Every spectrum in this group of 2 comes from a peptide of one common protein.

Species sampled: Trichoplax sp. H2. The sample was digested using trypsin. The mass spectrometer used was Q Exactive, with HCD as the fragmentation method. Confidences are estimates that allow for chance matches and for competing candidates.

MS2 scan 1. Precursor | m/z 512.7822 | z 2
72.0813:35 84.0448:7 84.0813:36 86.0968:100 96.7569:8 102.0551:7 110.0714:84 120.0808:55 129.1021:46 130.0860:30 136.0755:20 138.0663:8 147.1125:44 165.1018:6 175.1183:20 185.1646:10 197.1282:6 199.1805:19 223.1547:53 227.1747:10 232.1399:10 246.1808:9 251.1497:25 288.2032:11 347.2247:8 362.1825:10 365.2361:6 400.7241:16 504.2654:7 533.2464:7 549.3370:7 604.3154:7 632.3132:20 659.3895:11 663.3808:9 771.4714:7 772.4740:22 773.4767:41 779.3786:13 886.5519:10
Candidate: [Gln->pyro-Glu]-QIHNGVFVK
Assignment confidence: 99%
Fragment assignments: V immonium = 72.0813 | a1 = 84.0448 | K-17 immonium = 84.0813 | L/I immonium = 86.0968 | H immonium = 110.0714 | F immonium = 120.0808 | y1-18 = 129.1021 | y1-17 = 130.0860 | y1 = 147.1125 | a2 = 197.1282 | internal IH-28 = 223.1547 | y2 = 246.1808 | internal IH = 251.1497 | b3 = 362.1825 | y7^2 = 400.7241 | prec-17^2 = 504.2654 | b5 = 533.2464 | y5 = 549.3370 | a6 = 604.3154 | b6 = 632.3132 | y6 = 663.3808 | b7 = 779.3786

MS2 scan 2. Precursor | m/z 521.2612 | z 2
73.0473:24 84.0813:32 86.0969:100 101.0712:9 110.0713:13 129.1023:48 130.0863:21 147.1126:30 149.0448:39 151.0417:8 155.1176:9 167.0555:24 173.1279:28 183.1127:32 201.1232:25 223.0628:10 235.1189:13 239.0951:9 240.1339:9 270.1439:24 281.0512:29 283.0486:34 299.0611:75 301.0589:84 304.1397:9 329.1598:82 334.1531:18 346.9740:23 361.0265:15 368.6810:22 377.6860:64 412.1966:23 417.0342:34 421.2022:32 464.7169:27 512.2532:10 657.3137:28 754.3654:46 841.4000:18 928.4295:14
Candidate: LSSPHGGMQK
Assignment confidence: 99%
Fragment assignments: K-17 immonium = 84.0813 | L/I immonium = 86.0969 | Q immonium = 101.0712 | H immonium = 110.0713 | y1-18 = 129.1023 | y1-17 = 130.0863 | y1 = 147.1126 | a2 = 173.1279 | b2-18 = 183.1127 | b2 = 201.1232 | internal PH = 235.1189 | b3-18 = 270.1439 | y6^2 = 329.1598 | y7^2 = 377.6860 | y8-18^2 = 412.1966 | y8^2 = 421.2022 | y9^2 = 464.7169 | prec-18^2 = 512.2532 | y6 = 657.3137 | y7 = 754.3654 | y8 = 841.4000 | y9 = 928.4295

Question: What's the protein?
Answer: Large ribosomal subunit protein uL30 (TRIADDRAFT_36785, B3SD15, Trichoplax adhaerens).

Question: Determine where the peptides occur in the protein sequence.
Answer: QIHNGVFVK (113-121), LSSPHGGMQK (210-219).

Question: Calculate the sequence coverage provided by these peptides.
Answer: That is 19 of 245 residues, so 8%.